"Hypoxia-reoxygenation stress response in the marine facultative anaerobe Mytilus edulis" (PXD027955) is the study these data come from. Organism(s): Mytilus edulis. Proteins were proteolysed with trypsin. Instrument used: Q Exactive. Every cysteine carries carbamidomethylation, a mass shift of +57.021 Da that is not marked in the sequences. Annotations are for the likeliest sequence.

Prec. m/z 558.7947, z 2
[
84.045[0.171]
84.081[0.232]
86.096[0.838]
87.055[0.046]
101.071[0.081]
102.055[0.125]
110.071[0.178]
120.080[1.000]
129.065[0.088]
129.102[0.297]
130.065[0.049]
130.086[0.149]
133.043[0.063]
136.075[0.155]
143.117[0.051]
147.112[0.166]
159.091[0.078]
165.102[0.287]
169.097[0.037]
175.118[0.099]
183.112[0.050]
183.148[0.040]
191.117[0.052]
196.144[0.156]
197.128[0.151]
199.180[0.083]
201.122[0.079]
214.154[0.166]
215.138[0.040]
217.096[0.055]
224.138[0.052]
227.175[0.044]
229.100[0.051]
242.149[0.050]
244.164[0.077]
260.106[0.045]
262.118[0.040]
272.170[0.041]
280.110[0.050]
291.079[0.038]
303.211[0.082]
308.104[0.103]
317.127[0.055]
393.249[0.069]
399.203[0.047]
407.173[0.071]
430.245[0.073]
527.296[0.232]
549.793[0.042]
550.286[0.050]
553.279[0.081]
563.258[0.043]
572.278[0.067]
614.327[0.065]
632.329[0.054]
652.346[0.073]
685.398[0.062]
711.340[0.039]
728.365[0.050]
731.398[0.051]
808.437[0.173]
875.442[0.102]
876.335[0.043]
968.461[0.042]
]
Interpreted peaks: y1+ = 147.112 | y3+ = 430.245 | y4+ = 527.296 | y5+ = 614.327 | y6+ = 728.365 | y7+ = 875.442 | b2+ = 242.149 | y1-H2O+ = 129.102 | y1-NH3+ = 130.086 | y6-NH3+ = 711.340 | b2-H2O+ = 224.138 | b5-H2O+ = 572.278 | a1+ = 101.071 | a2+ = 214.154 | p-H2O++ = 549.793 | int FN = 262.118 | Q-NH3 immonium = 84.045 | K-NH3 immonium = 84.081 | L/I immonium = 86.096 | N immonium = 87.055 | F immonium = 120.080 | W immonium = 159.091
Candidate peptides:
#1 QIFNSPPWK [99%]
PTMs: none
Calculated mass: 1115.5764 Da
Precursor mass error: -1.4 ppm
Bonds covered: 6 of 8
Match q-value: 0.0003
Protein's organism: Mytilus edulis
Precursor neutral mass: 1115.575 Da
Order taken from the database: Q1-I2, P7-W8